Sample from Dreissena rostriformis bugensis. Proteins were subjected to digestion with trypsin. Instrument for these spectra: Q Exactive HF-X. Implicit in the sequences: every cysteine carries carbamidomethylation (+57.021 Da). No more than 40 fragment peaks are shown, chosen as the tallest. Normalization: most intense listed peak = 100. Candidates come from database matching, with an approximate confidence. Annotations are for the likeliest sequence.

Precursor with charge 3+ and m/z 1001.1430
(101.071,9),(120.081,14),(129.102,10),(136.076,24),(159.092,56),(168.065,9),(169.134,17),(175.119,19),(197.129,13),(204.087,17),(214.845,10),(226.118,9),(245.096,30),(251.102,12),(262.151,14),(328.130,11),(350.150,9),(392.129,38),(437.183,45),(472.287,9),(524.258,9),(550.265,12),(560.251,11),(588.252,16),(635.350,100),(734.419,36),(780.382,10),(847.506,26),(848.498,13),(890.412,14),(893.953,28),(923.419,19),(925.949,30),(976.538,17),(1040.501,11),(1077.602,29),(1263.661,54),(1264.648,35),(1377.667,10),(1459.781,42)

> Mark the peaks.
635.350 [y5] | 159.092 [immonium W] | 1263.661 [y11] | 437.183 [b3] | 1459.781 [y13] | 392.129 [PM[+15.9949]M[+15.9949] internal] | 734.419 [y6] | 245.096 [PM[+15.9949] internal] | 925.949 [y16^2+] | 1077.602 [y9] | 893.953 [y16-CH4SO^2+] | 847.506 [y7] | 136.076 [immonium Y] | 175.119 [y1] | 923.419 [b8] | 169.134 [PV-CO internal] | 976.538 [y8] | 588.252 [PM[+15.9949]M[+15.9949]PV internal] | 262.151 [y2] | 197.129 [PV internal] | 550.265 [b4] | 251.102 [b2] | 350.150 [YW internal]

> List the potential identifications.
SYWLSTNAPMPM[+15.9949]M[+15.9949]PVGETEIVPYISR, probability 85% / SYWLSTNAPM[+15.9949]PMM[+15.9949]PVGETEIVPYISR, probability 5% / SYWLSTNAPM[+15.9949]PM[+15.9949]MPVGETEIVPYISR, probability 5%
Localization is not certain.

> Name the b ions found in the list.
b2, b3, b4 and b8.

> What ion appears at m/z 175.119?
The ion at m/z 175.119 is y1, corresponding to the last residue (R), charge 1+.